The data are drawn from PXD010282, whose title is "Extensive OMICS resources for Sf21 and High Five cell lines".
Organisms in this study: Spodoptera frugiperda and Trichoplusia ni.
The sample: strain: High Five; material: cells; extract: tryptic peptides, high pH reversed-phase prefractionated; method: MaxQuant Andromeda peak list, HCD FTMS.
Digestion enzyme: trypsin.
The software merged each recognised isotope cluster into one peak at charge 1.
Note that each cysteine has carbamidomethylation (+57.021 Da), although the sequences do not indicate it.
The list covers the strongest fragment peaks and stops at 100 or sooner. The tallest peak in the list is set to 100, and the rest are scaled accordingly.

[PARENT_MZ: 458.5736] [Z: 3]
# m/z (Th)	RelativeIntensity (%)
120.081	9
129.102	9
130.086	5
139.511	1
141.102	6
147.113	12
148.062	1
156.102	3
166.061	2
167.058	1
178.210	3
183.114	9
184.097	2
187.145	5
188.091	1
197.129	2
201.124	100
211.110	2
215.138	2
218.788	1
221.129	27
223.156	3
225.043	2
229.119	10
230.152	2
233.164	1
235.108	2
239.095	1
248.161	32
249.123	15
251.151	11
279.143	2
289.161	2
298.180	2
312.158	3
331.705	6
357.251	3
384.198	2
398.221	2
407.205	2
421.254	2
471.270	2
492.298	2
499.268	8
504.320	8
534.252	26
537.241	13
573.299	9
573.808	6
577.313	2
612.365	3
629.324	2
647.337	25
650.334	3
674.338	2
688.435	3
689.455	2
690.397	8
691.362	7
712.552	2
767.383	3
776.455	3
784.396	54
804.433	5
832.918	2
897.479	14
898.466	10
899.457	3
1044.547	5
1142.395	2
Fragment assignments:
147.113: y1
248.161: y2
534.252: y5
647.337: y6
784.396: y7
1044.547: y9
573.299: y10(2+)
229.119: b2
897.479: b8
129.102: y1-H2O
130.086: y1-NH3
230.152: y2-H2O
629.324: y6-H2O
211.110: b2-H2O
312.158: b3-H2O
201.124: a2
187.145: internal-LT-CO
197.129: internal-LT-H2O
215.138: internal-LT
221.129: internal-TF-CO
223.156: internal-IH-CO
249.123: internal-TF
251.151: internal-IH
398.221: internal-FIH
421.254: internal-IHLG
499.268: internal-TFIH
120.081: imm. F
ID: DLTFIHLGNDTK, probability 99%
Formula: C61H96N16O20 | Explained intensity: 73% | Bond coverage: 8 of 11 | Residues the ladder does not order: D1-L2, F4-I5, N9-D10